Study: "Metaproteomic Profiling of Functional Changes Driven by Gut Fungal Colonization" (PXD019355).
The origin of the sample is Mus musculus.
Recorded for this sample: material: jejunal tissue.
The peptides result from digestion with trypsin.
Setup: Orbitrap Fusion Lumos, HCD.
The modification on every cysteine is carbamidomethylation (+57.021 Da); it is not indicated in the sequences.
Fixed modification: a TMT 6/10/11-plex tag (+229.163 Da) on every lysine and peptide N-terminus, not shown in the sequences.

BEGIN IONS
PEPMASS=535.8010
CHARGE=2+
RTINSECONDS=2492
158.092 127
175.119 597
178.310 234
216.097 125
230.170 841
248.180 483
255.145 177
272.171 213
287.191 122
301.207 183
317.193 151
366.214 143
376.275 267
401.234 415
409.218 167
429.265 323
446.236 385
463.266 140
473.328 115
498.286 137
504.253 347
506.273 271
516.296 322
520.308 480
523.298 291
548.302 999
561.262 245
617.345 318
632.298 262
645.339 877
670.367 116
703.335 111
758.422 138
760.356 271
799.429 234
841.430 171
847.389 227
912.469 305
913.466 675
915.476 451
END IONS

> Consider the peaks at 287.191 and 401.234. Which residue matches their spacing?
The two peaks differ by 114.043; this matches asparagine (N), residue mass 114.043.

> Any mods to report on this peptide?
The answer is no.

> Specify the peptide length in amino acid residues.
Its length is 8 residues.

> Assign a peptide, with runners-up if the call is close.
GNFPPGPR 98%

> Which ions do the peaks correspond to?
y1-17 = 158.092, y1 = 175.119, whole tag = 230.170, y2-17 = 255.145, y2 = 272.171, b1 = 287.191, b2 = 401.234, y4-17 = 409.218, y5-17 = 506.273, a3 = 520.308, y5 = 523.298, b3 = 548.302, y6 = 670.367, b6 = 799.429

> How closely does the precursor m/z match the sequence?
theoretical_mz=535.8009; error=+0.3 ppm.